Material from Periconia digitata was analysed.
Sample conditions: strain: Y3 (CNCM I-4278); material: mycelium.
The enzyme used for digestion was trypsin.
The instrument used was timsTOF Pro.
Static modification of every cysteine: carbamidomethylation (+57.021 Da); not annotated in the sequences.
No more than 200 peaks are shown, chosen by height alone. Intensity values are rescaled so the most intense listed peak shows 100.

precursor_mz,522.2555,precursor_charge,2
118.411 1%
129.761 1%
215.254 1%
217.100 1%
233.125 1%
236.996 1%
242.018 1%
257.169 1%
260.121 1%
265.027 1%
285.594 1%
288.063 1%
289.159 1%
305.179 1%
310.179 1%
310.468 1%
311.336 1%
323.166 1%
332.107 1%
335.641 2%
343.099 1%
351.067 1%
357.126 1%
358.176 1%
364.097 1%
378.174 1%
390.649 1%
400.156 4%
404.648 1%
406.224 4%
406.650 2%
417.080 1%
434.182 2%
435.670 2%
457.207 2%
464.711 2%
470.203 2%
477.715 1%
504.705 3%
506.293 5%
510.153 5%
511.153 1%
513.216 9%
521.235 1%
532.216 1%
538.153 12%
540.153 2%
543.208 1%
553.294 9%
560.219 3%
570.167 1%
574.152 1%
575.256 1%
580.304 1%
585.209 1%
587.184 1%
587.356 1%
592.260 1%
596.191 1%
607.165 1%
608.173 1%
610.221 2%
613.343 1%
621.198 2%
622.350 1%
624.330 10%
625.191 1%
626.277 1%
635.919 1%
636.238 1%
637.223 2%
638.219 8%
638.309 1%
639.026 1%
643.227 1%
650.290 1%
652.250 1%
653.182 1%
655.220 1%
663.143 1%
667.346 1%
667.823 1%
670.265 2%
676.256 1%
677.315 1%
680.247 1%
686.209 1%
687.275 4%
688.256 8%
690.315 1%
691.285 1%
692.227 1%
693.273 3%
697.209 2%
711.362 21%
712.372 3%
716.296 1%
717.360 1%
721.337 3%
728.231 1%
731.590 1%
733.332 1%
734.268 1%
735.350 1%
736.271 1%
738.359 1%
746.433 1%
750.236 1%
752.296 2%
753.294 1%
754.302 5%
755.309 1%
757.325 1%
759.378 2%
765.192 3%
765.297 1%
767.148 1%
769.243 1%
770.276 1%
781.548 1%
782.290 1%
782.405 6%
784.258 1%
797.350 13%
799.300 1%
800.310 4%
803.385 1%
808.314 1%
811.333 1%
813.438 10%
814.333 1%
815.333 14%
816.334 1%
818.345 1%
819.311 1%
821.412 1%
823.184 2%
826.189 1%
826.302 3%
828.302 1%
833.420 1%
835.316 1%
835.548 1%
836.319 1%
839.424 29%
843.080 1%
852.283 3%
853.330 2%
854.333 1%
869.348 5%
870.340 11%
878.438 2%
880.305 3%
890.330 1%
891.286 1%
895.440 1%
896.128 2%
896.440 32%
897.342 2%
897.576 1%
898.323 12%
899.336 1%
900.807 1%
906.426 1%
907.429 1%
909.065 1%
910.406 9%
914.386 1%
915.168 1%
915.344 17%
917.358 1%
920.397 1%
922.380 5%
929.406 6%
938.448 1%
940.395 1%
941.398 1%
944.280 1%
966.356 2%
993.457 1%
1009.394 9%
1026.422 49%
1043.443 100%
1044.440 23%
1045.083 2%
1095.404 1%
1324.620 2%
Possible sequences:
1. FGGASAFTGTK, confident, 99%
PTMs: none
Elemental formula: C47H70N12O15
Theoretical neutral mass: 1042.5084 Da
Error: -11.4 ppm
Protein: Actin binding protein (PDIGIT_LOCUS5228, A0A9W4XHU7)
Precursor neutral mass: 1042.496 Da
Residues whose order the peaks leave open: G9-K11
Ions assigned:
m/z 260.121: int(TGT)
m/z 305.179: y3+
m/z 406.224: y4+
m/z 553.294: y5+
m/z 624.330: y6+
m/z 711.362: y7+
m/z 712.372: y7+ isotope
m/z 782.405: y8+
m/z 821.412: y9-H2O+
m/z 839.424: y9+
m/z 878.438: y10-H2O+
m/z 896.440: y10+